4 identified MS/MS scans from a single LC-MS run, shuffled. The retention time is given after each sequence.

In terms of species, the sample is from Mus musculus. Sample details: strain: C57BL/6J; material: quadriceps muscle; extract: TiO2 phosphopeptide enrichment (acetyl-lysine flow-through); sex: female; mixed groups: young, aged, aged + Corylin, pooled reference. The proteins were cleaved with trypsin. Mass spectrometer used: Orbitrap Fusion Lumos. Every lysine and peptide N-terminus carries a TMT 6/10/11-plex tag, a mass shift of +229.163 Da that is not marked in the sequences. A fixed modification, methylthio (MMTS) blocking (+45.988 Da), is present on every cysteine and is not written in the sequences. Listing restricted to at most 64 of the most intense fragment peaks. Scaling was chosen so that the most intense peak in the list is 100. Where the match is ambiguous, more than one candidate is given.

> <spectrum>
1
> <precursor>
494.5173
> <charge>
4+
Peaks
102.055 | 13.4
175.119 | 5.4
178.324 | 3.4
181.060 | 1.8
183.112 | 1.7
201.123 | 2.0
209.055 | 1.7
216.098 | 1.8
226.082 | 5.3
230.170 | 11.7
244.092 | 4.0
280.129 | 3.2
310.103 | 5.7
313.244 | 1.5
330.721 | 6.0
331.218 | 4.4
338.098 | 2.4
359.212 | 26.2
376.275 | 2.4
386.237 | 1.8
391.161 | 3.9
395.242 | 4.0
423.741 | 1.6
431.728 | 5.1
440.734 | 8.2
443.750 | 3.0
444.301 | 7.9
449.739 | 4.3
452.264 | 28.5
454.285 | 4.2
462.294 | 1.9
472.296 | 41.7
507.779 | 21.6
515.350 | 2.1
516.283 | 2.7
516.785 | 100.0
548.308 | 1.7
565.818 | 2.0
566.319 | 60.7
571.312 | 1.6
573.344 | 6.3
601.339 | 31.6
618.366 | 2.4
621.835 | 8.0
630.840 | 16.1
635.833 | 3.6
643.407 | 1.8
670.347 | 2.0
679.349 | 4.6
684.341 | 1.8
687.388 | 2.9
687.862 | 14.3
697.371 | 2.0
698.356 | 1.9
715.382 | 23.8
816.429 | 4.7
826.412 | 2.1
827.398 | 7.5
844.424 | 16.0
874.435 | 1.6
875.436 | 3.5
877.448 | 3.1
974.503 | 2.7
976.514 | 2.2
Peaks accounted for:
516.785	y6++
566.319	y7++
472.296	b2
601.339	b3
452.264	y5++
359.212	b1
715.382	b4
507.779	y6-H2O++
630.840	y8++
844.424	b5
687.862	y9++
102.055	Imm-E
230.170	cleaved tag
621.835	y8-H2O++
444.301	a2
827.398	b5-NH3
573.344	a3
330.721	y3++
175.119	y1
226.082	internal EN-H2O
816.429	a5
679.349	y9-NH3++
331.218	a1
454.285	b2-H2O
244.092	internal EN
395.242	y4++
443.750	y5-NH3++
687.388	a4
515.350	y2-NH3
826.412	b5-H2O
697.371	b4-H2O
698.356	b4-NH3
216.098	internal EN-CO
386.237	y4-H2O++
643.407	y3-NH3
Rank 1: ELENEVENEQKR (0.99)
Eluted at 34.9 min

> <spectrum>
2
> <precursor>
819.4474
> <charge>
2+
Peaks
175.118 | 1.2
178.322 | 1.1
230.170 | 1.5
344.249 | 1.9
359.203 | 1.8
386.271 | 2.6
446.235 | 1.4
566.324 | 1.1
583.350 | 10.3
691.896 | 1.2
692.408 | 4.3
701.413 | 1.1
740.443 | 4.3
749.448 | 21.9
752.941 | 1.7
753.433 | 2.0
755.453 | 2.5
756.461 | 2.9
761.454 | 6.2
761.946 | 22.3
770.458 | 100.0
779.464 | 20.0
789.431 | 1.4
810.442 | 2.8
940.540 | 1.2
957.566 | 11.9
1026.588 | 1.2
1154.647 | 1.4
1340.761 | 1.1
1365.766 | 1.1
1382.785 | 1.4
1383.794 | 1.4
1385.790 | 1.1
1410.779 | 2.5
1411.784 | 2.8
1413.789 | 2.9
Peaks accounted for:
770.458	p-H3PO4++
957.566	y7
583.350	b3-H3PO4
810.442	p-H2O++
386.271	b1
359.203	y3
230.170	cleaved tag
1154.647	y9-H3PO4
446.235	y4
940.540	y7-NH3
1026.588	y8-H3PO4
175.118	y1
Rank 1: RQS(+79.97)PGKSPSR (0.99)
Eluted at 11.4 min

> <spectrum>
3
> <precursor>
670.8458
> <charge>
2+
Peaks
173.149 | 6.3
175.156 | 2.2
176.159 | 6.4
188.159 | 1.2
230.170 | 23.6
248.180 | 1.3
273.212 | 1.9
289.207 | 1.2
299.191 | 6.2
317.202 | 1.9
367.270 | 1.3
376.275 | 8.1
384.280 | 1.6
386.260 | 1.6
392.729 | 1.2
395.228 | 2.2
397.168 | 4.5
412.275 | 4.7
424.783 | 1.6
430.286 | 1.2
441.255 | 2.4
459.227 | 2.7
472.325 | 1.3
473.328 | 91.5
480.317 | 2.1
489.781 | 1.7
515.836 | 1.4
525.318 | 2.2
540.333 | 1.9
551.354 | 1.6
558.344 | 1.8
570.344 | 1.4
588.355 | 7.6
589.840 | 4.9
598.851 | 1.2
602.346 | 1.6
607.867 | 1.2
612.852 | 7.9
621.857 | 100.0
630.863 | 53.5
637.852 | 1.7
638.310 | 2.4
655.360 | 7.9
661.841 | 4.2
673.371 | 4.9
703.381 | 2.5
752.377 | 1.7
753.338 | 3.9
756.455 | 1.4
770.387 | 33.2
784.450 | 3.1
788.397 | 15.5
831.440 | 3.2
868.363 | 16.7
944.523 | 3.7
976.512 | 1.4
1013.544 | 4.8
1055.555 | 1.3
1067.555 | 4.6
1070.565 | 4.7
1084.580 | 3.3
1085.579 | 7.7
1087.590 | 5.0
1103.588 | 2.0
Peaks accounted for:
621.857	p-H3PO4++
473.328	y2
770.387	b5-H3PO4
230.170	cleaved tag
868.363	b5
376.275	y1
655.360	b4-H3PO4
588.355	y3
412.275	b2-H3PO4
397.168	b1
661.841	p-H2O++
753.338	b4
944.523	y6
831.440	y5
703.381	y4
638.310	b3
540.333	b3-H3PO4
570.344	y3-H2O
Rank 1: S(+79.97)LQDDPK (0.99)
Eluted at 29.3 min

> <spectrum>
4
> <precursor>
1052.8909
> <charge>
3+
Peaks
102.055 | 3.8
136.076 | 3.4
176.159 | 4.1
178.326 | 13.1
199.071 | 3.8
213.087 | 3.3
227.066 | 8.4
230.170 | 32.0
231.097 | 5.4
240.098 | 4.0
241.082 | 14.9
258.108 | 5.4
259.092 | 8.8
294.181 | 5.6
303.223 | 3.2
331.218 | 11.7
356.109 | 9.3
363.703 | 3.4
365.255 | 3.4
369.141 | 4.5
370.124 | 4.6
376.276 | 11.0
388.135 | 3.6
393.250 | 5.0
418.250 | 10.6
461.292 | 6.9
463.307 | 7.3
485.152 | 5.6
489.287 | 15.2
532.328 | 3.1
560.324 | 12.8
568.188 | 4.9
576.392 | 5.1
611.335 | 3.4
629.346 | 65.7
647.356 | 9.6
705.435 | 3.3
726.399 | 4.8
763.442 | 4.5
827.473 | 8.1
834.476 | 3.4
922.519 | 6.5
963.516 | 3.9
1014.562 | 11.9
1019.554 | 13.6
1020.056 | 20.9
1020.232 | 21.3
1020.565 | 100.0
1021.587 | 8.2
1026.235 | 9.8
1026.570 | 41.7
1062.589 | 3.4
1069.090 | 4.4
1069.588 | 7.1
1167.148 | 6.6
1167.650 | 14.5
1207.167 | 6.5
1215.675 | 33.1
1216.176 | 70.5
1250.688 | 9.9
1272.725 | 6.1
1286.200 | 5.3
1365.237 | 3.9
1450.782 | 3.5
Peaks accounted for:
1216.176	y20++ isotope
629.346	b5-H3PO4
1215.675	y20++
230.170	cleaved tag
1020.232	p-H3PO4+++
1020.056	y16++ isotope
489.287	b3
1167.650	y19++ isotope
1019.554	y16++
560.324	b4
331.218	b1
376.276	y1
418.250	b2
1021.587	b9-H3PO4
827.473	y12++
463.307	y2
1069.588	y17++ isotope
461.292	a3
1167.148	y19++
922.519	b8-H3PO4
1207.167	y20-NH3++
1272.725	y9
294.181	internal PPV
576.392	y3
393.250	internal PPVV
726.399	b6-H3PO4
370.124	internal EEE-H2O
763.442	y11++
1069.090	y17++
963.516	y6
102.055	Imm-E
388.135	internal EEE
834.476	y5
1062.589	y7
705.435	y4
303.223	a1
532.328	a4
Rank 1: TSAAS(+79.97)PPVVPSAEQPRPIVEEELSK (0.99)
Eluted at 58.0 min